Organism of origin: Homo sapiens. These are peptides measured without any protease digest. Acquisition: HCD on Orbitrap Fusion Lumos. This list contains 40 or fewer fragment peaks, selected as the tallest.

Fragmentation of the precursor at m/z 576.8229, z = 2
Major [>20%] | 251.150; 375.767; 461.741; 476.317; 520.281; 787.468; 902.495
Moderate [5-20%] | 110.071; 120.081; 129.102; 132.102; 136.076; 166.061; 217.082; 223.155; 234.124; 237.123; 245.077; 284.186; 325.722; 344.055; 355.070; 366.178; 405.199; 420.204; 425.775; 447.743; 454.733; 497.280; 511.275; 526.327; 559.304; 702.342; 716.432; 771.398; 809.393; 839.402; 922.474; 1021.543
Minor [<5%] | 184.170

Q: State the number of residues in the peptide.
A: It has 10 residues.

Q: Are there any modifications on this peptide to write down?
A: No, none to report.

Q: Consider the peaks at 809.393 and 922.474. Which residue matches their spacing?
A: gap=113.081; residue=leucine or isoleucine (L/I); residue mass=113.084

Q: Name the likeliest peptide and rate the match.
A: LHDATRDLVL - secure

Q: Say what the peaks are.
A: 902.495 (y8) | 520.281 (y9++) | 251.150 (b2) | 787.468 (y7) | 461.741 (b8++) | 511.275 (b9++) | 110.071 (Imm-H) | 922.474 (b8) | 405.199 (b7++) | 223.155 (a2) | 366.178 (b3) | 132.102 (y1) | 1021.543 (b9) | 716.432 (y6) | 809.393 (b7)

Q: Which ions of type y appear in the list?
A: y1, y6, y7, y8 and y9.

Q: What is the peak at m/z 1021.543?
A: m/z 1021.543 = b9; the first 9 residues (LHDATRDLV), charge 1+.

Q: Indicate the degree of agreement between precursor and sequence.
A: +1.2 ppm, based on a calculated m/z of 576.8222.

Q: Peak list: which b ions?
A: b2, b3, b7, b8 and b9.